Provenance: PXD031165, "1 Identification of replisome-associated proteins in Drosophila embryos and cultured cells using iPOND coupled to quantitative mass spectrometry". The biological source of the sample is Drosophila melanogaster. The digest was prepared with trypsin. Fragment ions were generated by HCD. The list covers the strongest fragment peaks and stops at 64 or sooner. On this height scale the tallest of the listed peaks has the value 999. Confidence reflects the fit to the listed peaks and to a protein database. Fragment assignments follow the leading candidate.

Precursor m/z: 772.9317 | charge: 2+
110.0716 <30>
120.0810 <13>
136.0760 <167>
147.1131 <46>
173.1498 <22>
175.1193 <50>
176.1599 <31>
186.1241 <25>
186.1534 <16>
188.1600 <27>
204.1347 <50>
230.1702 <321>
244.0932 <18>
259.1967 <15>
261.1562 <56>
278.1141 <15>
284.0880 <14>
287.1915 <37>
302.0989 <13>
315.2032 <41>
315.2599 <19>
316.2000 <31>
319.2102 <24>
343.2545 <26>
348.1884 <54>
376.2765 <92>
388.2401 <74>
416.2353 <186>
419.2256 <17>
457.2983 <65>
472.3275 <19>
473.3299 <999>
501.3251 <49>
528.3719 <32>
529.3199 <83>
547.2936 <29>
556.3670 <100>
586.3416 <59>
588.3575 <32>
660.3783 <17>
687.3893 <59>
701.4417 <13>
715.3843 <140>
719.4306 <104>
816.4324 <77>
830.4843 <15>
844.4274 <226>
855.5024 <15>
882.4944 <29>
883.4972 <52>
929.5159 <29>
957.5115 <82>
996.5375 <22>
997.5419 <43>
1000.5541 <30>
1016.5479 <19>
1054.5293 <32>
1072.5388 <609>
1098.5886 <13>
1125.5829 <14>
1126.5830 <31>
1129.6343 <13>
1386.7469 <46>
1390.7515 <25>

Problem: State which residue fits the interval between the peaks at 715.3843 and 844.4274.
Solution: The observed gap, 129.0431, agrees with the residue mass of glutamate (E), 129.0426.

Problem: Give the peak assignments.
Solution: {"y1": 376.2765, "y2": 473.3299, "y3": 588.3575, "y4": 701.4417, "y5": 830.4843, "y7": 1016.5479, "y8": 1129.6343, "b1": 287.1915, "b2": 416.2353, "b3": 529.3199, "b4": 586.3416, "b5": 715.3843, "b6": 844.4274, "b7": 957.5115, "b8": 1072.5388, "b8-H2O": 1054.5293, "a1": 259.1967, "a2": 388.2401, "a3": 501.3251, "a5": 687.3893, "a6": 816.4324, "a7": 929.5159, "cleaved tag": 230.1702}

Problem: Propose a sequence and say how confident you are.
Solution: (+229.16)-GELGEEIDPK(+229.16) 99%

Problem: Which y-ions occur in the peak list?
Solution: y1, y2, y3, y4, y5, y7 and y8.

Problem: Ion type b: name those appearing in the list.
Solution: b1, b2, b3, b4, b5, b6, b7 and b8.

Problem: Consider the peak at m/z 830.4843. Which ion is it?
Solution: The identity of the m/z 830.4843 peak is y5: the last 5 residues (EIDPK), charge 1+.

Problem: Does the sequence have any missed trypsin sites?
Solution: Zero missed sites.